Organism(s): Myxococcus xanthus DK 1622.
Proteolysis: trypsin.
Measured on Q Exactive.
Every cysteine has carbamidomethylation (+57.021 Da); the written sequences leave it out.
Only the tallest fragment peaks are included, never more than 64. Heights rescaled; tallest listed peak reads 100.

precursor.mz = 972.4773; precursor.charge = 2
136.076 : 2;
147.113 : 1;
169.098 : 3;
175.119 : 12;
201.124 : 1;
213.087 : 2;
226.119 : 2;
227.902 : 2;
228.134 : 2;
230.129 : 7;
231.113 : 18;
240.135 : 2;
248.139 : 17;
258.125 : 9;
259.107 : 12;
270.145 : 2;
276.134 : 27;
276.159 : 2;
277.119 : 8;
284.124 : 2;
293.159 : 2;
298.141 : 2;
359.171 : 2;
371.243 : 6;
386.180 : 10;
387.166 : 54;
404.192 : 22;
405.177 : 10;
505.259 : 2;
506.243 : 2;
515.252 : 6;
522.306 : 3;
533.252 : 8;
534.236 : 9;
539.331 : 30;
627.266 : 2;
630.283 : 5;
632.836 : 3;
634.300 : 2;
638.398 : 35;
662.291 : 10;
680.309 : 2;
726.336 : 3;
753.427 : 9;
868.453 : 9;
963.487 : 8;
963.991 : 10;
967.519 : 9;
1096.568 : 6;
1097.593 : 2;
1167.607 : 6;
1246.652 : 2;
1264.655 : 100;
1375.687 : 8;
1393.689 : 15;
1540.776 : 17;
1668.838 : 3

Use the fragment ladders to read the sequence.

Precursor: m/z 972.4773; charge: 2+; neutral mass: 1942.940 Da.

y series, C-terminal end first, starting from the mass of water plus a proton (19.018):
y1 175.119: +156.101 = R
y3 371.243: +196.124 = a gap that may be P + V (this step gives no order)
y5 539.331: +168.088 = a gap that may be A + P (this step gives no order)
y6 638.398: +99.067 = V
y7 753.427: +115.029 = D
y8 868.453: +115.026 = D
y9 967.519: +99.066 = V
y10 1096.568: +129.049 = E
y11 1167.607: +71.039 = A
y12 1264.655: +97.048 = P
y13 1393.689: +129.034 = E
y14 1540.776: +147.087 = F
y15 1668.838: +128.062 = Q
From the final y ion to the full peptide (MH+): 275.11 = a gap that may be F + Q, or M(+15.99) + Q (this step gives no order)

Take a proton (1.007) as the start and read the b series from the N-terminus:
b2 276.134: +275.127 = a gap that may be F + Q, or K + M(+15.99) (this step gives no order)
b3 404.192: +128.058 = Q
b5 680.309: +276.117 = a gap that may be E + F (this step gives no order)

The steps fix [275.127 Da]QFEPAEVDDV[168.088 Da][196.124 Da]R, where a mass stands for residues that they leave open.

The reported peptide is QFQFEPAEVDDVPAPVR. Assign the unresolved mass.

QF weighs 275.127, for the gap of 275.127.
PA weighs 168.090, for the gap of 168.088.
PV weighs 196.121, for the gap of 196.124.
Calculated mass 1942.942 Da; observed 1942.940 Da.

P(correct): 99%
Annotation:
169.098  int(PA)
175.119  y1
248.139  a2
258.125  b2-H2O
259.107  b2-NH3
276.134  b2
277.119  int(FE)
298.141  int(EPA)
371.243  y3
386.180  b3-H2O
387.166  b3-NH3
404.192  b3
405.177  int(QFE)
522.306  y5-NH3
533.252  b4-H2O
534.236  b4-NH3
539.331  y5
627.266  int(PAEVDD)
632.836  y12(2+)
638.398  y6
662.291  b5-H2O
680.309  b5
753.427  y7
868.453  y8
963.487  prec-H2O(2+)
963.991  prec-H2O(2+) 13C
967.519  y9
1096.568  y10
1167.607  y11
1246.652  y12-H2O
1264.655  y12
1375.687  y13-H2O
1393.689  y13
1540.776  y14
1668.838  y15